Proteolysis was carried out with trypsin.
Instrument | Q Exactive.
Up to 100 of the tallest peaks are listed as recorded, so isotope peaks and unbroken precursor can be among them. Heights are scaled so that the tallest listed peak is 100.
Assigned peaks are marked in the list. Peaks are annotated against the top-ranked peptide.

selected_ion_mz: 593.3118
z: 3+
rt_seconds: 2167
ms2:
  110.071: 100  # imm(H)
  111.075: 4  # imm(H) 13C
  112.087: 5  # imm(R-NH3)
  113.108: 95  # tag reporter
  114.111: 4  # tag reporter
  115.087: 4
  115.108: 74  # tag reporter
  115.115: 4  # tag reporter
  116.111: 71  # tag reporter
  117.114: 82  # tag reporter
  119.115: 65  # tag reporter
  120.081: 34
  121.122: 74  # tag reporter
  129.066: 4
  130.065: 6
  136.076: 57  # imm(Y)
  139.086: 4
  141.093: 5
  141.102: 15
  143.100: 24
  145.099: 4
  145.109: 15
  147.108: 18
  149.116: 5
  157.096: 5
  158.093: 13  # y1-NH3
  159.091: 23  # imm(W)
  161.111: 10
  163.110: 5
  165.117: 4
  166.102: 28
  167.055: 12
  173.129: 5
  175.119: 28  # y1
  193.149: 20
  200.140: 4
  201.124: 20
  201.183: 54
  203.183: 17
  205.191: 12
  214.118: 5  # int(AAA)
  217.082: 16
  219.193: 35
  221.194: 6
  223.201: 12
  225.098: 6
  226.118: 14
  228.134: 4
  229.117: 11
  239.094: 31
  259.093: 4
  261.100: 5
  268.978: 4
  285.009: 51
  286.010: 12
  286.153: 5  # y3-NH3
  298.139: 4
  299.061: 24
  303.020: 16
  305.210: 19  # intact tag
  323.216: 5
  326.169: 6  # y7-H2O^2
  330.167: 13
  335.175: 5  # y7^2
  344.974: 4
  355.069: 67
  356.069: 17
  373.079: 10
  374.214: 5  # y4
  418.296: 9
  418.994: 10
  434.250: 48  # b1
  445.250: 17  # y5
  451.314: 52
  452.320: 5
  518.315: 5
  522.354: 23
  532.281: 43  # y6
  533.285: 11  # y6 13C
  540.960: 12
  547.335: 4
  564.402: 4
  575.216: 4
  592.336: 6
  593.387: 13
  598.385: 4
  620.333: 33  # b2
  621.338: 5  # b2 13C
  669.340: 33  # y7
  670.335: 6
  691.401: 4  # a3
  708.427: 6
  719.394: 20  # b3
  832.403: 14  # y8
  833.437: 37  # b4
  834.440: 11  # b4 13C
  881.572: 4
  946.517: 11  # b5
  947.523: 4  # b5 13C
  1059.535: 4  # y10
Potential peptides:
#1 [+304.2054]-EWVNLYHSAAAGR - 99%
Modified residues: an iTRAQ 8-plex tag on the N-terminus; Mass error: -4.4 ppm; Bond coverage: 10 of 12; Order not shown by the fragments: A10-G12